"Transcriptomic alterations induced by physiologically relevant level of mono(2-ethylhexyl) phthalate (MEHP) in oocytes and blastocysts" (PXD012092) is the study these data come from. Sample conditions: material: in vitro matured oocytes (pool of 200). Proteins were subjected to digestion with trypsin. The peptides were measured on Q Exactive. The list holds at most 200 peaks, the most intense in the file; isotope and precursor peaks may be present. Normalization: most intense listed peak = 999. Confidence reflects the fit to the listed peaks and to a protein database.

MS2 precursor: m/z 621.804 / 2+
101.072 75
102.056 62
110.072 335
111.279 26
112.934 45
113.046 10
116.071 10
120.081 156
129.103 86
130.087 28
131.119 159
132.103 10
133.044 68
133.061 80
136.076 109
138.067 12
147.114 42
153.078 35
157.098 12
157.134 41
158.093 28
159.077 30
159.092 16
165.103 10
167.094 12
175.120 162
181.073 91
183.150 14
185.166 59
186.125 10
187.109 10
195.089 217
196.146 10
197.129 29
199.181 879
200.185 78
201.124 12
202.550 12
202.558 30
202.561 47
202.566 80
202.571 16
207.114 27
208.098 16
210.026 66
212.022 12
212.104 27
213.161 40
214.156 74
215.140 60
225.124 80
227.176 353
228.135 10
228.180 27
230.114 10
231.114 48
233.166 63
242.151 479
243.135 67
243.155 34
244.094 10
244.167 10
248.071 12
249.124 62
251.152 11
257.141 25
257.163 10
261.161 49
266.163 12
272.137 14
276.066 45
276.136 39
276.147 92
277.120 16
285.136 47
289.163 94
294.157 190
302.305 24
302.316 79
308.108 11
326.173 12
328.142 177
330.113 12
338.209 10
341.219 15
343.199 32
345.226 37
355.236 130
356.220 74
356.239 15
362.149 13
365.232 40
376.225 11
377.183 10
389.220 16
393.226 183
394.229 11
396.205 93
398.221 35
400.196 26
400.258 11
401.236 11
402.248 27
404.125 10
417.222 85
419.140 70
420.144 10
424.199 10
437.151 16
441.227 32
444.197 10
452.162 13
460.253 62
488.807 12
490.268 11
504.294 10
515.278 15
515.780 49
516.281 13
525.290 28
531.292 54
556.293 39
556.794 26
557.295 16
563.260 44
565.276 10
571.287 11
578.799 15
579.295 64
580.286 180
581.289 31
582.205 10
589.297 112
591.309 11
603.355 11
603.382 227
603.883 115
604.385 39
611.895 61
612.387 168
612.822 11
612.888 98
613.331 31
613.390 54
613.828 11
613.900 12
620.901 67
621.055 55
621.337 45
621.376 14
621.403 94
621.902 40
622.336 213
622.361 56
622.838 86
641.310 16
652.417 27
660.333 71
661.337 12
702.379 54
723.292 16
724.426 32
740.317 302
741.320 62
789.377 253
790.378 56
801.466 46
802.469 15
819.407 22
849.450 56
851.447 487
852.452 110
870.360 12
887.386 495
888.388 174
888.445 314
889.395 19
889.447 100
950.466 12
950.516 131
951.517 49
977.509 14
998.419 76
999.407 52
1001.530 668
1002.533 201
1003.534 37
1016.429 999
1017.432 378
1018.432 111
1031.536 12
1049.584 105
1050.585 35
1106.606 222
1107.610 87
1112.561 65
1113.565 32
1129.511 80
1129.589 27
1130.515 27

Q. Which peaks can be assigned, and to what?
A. y7 = 1016.429, a2 = 199.181, y6 = 887.386, y7 isotope = 1017.432, b2 = 227.176, y5 = 740.317, y4 = 580.286, y6 isotope = 888.388, y1 = 175.120, immonium F = 120.081, y7 2nd isotope = 1018.432, immonium Y = 136.076, y2 = 289.163, y3 = 417.222, y8 = 1129.511, a2 isotope = 200.185, y7-H2O = 998.419, immonium Q = 101.072, b3 = 356.220, int. EFC(cam)-H2O = 419.140, immonium C(cam) = 133.044, y5 isotope = 741.320, immonium E = 102.056, y7-NH3 = 999.407, y4-NH3 = 563.260, y4 isotope = 581.289, y1-NH3 = 158.093, y8 isotope = 1130.515, b2 isotope = 228.180, y3-NH3 = 400.196, y6 2nd isotope = 889.395, y5-NH3 = 723.292, int. EFC(cam) = 437.151, y2-NH3 = 272.137, y5-NH3 2+ = 362.149, int. C(cam)YQ = 452.162, y6-NH3 = 870.360, int. EFC(cam)-H2O isotope = 420.144, y6 2+ = 444.197, b3-H2O = 338.209

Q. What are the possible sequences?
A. LIEFC(cam)YQNR
Estimated probability: 99%

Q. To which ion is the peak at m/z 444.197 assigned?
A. That's y6 2+ at m/z 444.197, in other words the last 6 residues (FCYQNR), charge 2+.

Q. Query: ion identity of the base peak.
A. The m/z 1016.429 peak is y7, meaning the last 7 residues (EFCYQNR), charge 1+.

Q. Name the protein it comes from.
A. Bucentaur-2 (BCNT2, A0AAF7AHM4), residues 413 to 421; it is shared, with other genes numbering 1.